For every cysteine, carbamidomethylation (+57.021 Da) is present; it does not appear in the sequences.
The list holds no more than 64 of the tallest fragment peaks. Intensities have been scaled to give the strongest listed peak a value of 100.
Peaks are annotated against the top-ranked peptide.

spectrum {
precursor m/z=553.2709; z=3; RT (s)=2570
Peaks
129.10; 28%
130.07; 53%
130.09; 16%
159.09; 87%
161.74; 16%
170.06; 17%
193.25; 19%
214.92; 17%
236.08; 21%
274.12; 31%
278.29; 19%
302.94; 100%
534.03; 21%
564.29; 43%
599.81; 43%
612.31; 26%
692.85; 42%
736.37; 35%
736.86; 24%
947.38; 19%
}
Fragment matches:
mz,ion
159.09,W immonium
599.81,y12++
564.29,y11++
692.85,y13++
274.12,b2+
129.10,y1-H2O+
612.31,y6+
130.09,y1-NH3+
Assignment: WSWAGALHHSSPGHK
Reliability: fairly confident
Mods: none
Molecular formula: C76H104N24O19
Calculated monoisotopic mass: 1656.7910 Da
Error: -0.1 ppm
Explained intensity: 47%
Bonds covered: 4 of 14
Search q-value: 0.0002
Organism: Homo sapiens
Observed mass: 1656.791 Da
Stretches of unproven order: W1-S2, G5-H9, S10-K15

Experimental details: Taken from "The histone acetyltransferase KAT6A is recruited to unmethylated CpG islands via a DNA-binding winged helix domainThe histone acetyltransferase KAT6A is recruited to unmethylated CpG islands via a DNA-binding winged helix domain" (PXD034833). The sample derives from Homo sapiens. Experimental condition: strain: HEK293; material: cells; extract: FLAG immunoprecipitation. Enzymatic digestion was performed using trypsin. Acquisition: HCD on Q Exactive HF.